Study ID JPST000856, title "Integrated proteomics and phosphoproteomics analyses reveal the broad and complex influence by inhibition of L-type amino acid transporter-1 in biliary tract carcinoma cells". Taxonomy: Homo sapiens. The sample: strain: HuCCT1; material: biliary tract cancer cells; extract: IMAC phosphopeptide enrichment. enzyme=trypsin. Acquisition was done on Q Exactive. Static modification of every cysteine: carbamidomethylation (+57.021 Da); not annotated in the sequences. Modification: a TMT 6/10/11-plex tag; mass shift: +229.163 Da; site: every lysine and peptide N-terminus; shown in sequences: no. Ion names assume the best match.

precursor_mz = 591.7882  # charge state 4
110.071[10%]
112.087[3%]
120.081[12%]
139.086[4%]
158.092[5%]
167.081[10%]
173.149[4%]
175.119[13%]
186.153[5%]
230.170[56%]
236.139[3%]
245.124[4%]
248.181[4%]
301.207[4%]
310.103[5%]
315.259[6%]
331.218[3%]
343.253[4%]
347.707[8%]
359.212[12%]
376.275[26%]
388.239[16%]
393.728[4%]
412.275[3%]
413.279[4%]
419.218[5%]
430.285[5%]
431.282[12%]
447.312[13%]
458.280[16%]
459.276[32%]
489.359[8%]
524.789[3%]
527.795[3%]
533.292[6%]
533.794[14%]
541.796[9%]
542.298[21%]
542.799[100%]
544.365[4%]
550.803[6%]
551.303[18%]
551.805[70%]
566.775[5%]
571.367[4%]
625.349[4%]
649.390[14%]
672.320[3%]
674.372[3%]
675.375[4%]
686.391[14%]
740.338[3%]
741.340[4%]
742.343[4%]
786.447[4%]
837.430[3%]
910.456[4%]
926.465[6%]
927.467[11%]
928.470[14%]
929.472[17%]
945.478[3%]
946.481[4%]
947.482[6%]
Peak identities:
ion	m/z
y1 +K	376.275
y2 +L	489.359
y3 +C	649.390
y4 +H	786.447
y4(2+)	393.728
y7(2+) +ACD	566.775
b1 +A	301.207
b2 +S	388.239
b3 +A	459.276
b5-98	625.349
a3	431.282
imm. H	110.071
tag ion	230.170
Candidates:
#1 ASAPS[+79.9663]PNAQVACDHCLK, 0.99
Formula: C90[13C]8H161N26[15N]2O33PS2
Calculated monoisotopic mass: 2363.1169 Da
Share of listed intensity explained: 28%
From protein: E3 ubiquitin/ISG15 ligase TRIM25 (TRIM25, Q14258)
Location: 96-112
Neutral mass: 2363.124 Da
Residues whose order the peaks leave open: P4-V10, A11-D13